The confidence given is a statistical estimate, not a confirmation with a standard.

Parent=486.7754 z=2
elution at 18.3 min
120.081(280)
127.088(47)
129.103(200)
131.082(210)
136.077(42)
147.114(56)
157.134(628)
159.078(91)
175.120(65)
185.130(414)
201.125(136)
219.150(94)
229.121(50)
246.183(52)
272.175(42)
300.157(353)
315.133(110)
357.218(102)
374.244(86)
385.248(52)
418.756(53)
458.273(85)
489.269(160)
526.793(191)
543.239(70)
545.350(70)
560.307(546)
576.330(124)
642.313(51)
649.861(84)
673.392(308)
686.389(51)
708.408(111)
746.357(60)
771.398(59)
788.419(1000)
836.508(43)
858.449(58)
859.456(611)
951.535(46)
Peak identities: 129.10 is y1-H2O; 147.11 is y1; 157.13 is a2; 185.13 is b2; 201.13 is internal DI-CO; 229.12 is internal DI; 246.18 is y2; 300.16 is b3; 315.13 is internal ADQ; 357.22 is y3-NH3; 374.24 is y3; 489.27 is y4; 560.31 is y5; 673.39 is y6; 771.40 is y7-NH3; 788.42 is y7; 859.46 is y8
Candidates:
#1 LADIADQVK: 99%
Formula: C42H73N11O15 | Theoretical neutral mass: 971.5288 Da | Mass error: +7.7 ppm | Backbone bonds with an ion: 8 of 8 | Protein: Cobalt-precorrin 4 C11-methyltransferase (SAMN02745219_00952, A0A1M6DL96) | Precursor neutral mass: 971.536 Da | Specificity: one end was not made by the enzyme

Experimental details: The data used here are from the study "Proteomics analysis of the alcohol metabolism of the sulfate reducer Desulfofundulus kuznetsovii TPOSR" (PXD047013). Biological source: Desulfofundulus sp. TPOSR. Conditions of this sample: strain: TPOSR (DSM 110707); genome: GCF_011393055.1; material: cells; treatment: methanol (20 mM) as electron donor; time: mid-exponential phase. The protease here was trypsin. Peptides were fragmented with HCD and the spectra were recorded on Orbitrap Exploris 480.